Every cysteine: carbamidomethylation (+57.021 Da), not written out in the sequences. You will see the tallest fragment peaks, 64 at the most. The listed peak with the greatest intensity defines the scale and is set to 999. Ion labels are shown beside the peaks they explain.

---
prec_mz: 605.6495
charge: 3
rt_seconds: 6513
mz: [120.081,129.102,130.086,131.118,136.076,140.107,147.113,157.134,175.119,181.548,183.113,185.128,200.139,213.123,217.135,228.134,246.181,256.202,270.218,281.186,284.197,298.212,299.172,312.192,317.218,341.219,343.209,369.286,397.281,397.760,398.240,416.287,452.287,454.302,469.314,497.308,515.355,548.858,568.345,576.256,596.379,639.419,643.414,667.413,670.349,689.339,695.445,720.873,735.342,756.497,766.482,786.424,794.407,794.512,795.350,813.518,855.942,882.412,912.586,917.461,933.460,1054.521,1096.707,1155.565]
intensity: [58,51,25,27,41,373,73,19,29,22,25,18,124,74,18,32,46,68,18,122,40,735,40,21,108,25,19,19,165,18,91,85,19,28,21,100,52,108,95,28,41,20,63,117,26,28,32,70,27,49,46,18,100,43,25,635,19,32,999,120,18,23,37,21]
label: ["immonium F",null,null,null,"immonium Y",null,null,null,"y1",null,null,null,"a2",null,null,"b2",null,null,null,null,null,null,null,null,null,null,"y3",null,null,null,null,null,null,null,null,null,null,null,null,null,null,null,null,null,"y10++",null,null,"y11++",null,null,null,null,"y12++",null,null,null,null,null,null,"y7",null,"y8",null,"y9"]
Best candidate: NLFTK(+56.03)THPQWYPAR - 40%

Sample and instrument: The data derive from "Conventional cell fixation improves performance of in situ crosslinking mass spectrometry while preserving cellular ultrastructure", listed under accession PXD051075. The study covers Escherichia coli and Homo sapiens. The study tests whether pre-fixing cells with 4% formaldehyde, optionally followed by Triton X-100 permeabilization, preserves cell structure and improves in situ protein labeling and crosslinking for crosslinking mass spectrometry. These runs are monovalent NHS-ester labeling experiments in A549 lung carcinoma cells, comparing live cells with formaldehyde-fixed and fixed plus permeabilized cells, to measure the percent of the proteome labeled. Experimental condition: strain: A549; material: cells; treatment: no fixation; dose: 1 mM labeling reagent; time: 30 min labeling; medium: Ham's F-12K with 10% FBS. Enzymatic digestion was performed using trypsin. Mass spectrometer Orbitrap Eclipse, fragmentation HCD.